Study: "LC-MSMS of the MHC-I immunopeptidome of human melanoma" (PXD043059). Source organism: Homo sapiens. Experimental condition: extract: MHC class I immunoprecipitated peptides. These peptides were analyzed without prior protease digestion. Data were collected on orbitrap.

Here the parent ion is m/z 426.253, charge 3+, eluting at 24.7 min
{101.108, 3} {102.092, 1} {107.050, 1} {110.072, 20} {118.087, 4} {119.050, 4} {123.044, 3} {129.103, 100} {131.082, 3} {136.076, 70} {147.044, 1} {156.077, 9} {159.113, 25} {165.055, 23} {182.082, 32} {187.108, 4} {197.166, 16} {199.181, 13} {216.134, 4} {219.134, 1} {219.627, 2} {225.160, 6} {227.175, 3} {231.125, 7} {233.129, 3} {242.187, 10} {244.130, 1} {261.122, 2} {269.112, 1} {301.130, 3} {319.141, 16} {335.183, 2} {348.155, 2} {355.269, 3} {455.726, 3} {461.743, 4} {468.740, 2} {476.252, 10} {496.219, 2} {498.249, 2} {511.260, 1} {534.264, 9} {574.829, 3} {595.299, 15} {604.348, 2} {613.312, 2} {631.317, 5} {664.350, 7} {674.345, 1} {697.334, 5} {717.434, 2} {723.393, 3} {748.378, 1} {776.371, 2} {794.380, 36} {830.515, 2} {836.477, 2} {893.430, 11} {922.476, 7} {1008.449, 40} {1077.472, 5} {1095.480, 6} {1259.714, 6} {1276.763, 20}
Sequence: KIIKPYSKHY (firm)
Modified residues: none | Monoisotopic mass: 1275.7339 Da | Intensity explained: 40% | Cleavages seen: 9 of 9 | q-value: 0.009 | Order not fixed by the main ion series: none
Ions assigned: 101.11 a1+ | 110.07 immonium H | 136.08 immonium Y | 182.08 y1+ | 225.16 b2-NH3+ | 242.19 b2+ | 301.13 y2-H2O+ | 319.14 y2+ | 348.16 internal PYS | 355.27 b3+ | 461.74 y7++ | 476.25 internal KPYS | 534.26 y4+ | 574.83 y9++ | 613.31 internal PYSKH | 697.33 y5+ | 776.37 y6-H2O+ | 794.38 y6+ | 830.52 b7+ | 922.48 y7+